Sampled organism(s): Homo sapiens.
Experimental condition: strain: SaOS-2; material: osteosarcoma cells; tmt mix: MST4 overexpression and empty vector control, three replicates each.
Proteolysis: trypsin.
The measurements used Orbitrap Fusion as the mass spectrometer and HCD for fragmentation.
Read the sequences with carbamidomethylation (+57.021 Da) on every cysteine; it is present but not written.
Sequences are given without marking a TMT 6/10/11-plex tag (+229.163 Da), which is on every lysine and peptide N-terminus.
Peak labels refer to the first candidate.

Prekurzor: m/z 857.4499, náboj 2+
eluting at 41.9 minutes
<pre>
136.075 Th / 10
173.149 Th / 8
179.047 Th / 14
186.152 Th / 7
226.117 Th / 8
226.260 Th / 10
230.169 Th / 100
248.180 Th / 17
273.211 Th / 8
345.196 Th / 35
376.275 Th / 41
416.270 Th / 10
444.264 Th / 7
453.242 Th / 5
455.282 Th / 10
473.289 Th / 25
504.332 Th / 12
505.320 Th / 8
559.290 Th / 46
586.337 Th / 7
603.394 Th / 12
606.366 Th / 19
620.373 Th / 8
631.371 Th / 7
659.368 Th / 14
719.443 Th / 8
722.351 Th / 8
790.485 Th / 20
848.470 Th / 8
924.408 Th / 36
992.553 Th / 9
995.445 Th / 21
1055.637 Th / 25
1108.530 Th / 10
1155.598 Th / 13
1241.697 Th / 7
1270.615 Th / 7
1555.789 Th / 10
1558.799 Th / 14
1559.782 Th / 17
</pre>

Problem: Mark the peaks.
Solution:
tag ion 230.169
b3 559.290
y1 376.275
b6 924.408
b1 345.196
b7 995.445
y5 790.485
y3 606.366
y8 1155.598
imm Y 136.075
a2 416.270
b8 1108.530
y7 992.553
y2 505.320
b4 722.351
y4 719.443
y9 1270.615
b2 444.264

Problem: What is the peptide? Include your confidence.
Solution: {"DVDYSDALTEK": 0.99}

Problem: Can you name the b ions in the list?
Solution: b1, b2, b3, b4, b6, b7 and b8.

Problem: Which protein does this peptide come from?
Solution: SWI/SNF-related matrix-associated actin-dependent regulator of chromatin subfamily A member 2 (SMARCA2, P51531), residues 1313 to 1323.

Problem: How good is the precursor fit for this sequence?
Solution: The theoretical m/z is 857.4510, which gives an error of -1.3 ppm.

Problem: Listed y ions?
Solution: y1, y2, y3, y4, y5, y7, y8 and y9.